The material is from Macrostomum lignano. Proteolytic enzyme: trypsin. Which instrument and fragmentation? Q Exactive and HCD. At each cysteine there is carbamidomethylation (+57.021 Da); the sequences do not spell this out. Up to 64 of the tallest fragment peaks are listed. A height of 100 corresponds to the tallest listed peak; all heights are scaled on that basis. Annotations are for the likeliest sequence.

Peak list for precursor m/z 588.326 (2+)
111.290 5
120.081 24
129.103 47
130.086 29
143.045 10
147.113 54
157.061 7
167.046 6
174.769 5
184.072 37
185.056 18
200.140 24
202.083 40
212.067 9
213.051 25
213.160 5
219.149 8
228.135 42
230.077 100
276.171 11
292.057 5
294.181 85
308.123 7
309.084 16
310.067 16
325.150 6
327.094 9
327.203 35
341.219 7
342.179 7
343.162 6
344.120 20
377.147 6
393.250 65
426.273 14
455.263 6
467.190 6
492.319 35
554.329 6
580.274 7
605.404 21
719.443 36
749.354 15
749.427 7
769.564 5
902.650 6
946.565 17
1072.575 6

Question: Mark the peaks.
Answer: 230.077 = b2, 294.181 = y2, 393.250 = y3, 147.113 = y1, 129.103 = y1-H2O, 228.135 = int(NL), 202.083 = a2, 719.443 = y6, 492.319 = y4, 327.203 = int(NIV), 130.086 = y1-NH3, 213.051 = b2-NH3, 120.081 = immonium F, 200.140 = int(NL-CO), 605.404 = y5, 344.120 = b3, 946.565 = y8, 426.273 = int(NIVV), 276.171 = y2-H2O, 327.094 = b3-NH3, 212.067 = b2-H2O, 342.179 = int(NLN), 341.219 = int(LNI), 343.162 = int(DNL), 455.263 = int(NLNI), 213.160 = int(IV)

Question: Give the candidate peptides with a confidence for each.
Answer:
- NDNLNIVVFK (confidence 0.99)

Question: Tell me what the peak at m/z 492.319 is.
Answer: It is y4 at m/z 492.319: the last 4 residues (VVFK), charge 1+.

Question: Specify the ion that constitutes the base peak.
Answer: You are looking at b2 at m/z 230.077, which corresponds to the first 2 residues (ND), charge 1+.

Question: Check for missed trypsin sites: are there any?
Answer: Count: 0.